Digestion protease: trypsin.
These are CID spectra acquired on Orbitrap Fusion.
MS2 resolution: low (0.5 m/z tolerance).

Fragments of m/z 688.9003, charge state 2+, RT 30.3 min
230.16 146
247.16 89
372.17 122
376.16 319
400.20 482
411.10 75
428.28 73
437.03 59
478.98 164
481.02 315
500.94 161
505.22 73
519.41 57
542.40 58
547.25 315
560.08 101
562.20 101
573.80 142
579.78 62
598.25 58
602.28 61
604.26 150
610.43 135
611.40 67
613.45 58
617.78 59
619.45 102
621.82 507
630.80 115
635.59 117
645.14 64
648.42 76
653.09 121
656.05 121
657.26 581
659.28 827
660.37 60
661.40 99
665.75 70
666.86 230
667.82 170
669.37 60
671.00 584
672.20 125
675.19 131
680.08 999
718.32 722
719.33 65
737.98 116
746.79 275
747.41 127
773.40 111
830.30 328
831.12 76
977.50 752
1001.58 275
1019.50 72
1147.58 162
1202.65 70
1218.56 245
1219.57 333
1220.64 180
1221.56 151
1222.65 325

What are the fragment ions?
- y1 +K(tmt), 376.16
- y2 +E, 505.22
- y3 +G, 562.20
- y4 +P, 659.28
- y5 +N, 773.40
- y6 +G, 830.30
- y7 +F, 977.50
- b1 +(tmt)-K(ac), 400.20
- b2 +F, 547.25
- b3 +G, 604.26
- b4 +N, 718.32
- b7 +PGE, 1001.58
- a1, 372.17
- a2, 519.41
- p-18^2+, 680.08
- y4 isotope, 660.37
- b4 isotope, 719.33
- y6 isotope, 831.12

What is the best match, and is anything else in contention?
1. (tmt)-K(ac)FGNPGEK(tmt) (almost certain)